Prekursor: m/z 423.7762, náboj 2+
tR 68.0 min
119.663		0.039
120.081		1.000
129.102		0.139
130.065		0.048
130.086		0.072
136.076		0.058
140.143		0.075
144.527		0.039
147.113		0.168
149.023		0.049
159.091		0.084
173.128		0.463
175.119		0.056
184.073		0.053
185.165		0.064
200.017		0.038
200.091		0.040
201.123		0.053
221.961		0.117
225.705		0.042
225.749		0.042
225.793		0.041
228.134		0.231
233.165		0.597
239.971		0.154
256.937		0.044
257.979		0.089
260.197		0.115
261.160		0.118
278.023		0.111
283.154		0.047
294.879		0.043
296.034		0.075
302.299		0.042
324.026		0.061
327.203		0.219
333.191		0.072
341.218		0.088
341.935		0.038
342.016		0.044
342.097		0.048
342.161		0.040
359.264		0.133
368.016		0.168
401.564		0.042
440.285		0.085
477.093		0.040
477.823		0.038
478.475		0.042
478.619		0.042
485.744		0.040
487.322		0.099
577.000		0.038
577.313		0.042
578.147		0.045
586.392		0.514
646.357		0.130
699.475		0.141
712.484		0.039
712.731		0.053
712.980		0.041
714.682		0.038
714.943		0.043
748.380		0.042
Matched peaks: 147.11 (y(1)+) | 260.20 (y(2)+) | 359.26 (y(3)+) | 487.32 (y(4)+) | 586.39 (y(5)+) | 699.48 (y(6)+) | 261.16 (b(2)+) | 129.10 (y(1)-H2O+) | 130.09 (y(1)-NH3+) | 233.17 (a(2)+) | 228.13 (int VQ) | 327.20 (int VQV) | 341.22 (int LVQ) | 440.29 (int LVQV) | 120.08 (imm F)
Putative IDs:
1. FLVQVIK (prob. 99%)
Modified residues: none
Chemical formula: C42H71N9O9
Calculated monoisotopic mass: 845.5375 Da
Precursor error: +0.4 ppm
Share of listed intensity explained: 53%
Bonds covered: 6 of 6
Protein: Nuclear export receptor crm1 (A0A0F7SET8)

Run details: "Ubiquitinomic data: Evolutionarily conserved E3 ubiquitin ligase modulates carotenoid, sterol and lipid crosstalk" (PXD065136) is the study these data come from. Species: Phaffia rhodozyma. Sample details: strain: CBS 6938; material: cells; time: 12 h culture; extract: K-ε-GG ubiquitin remnant peptide enrichment. Proteolytic enzyme: trypsin. The instrument in this experiment was Q Exactive HF-X; ions were fragmented by HCD.